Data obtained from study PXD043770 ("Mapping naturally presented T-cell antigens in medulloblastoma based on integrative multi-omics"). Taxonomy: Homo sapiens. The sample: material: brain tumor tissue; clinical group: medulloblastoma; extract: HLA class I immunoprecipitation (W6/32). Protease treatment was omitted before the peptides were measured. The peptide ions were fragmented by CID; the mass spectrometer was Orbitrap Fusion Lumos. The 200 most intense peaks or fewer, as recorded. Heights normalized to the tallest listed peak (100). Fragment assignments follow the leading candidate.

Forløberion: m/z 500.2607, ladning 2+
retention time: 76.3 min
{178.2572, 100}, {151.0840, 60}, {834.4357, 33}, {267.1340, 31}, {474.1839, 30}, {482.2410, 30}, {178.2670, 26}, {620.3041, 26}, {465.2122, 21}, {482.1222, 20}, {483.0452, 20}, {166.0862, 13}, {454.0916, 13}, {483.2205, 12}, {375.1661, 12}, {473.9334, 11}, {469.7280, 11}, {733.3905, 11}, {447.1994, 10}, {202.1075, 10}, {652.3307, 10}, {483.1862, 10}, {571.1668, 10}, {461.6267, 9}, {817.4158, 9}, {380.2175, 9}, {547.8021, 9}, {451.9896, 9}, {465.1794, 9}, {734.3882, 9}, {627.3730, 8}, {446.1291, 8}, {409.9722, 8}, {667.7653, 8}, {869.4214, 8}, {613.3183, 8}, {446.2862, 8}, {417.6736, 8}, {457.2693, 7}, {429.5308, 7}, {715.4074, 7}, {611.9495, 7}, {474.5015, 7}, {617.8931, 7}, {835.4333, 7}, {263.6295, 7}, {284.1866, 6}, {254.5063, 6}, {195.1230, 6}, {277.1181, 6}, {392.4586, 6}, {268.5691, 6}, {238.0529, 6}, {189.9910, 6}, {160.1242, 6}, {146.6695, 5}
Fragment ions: 166.0862 y1 +F, 267.1340 y2 +T, 380.2175 y3 +I, 652.3307 y6 +SAN, 620.3041 b6, 733.3905 b7 +I, 834.4357 b8 +T, 817.4158 b8-NH3, 734.3882 b7 isotope, 835.4333 b8 isotope
Hits:
- AYLSANITF	99%
Theoretical neutral mass: 998.5073 Da; Precursor mass error: -0.4 ppm; Bond coverage: 4 of 8; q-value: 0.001; Residues whose order the peaks leave open: A1-L3, S4-N6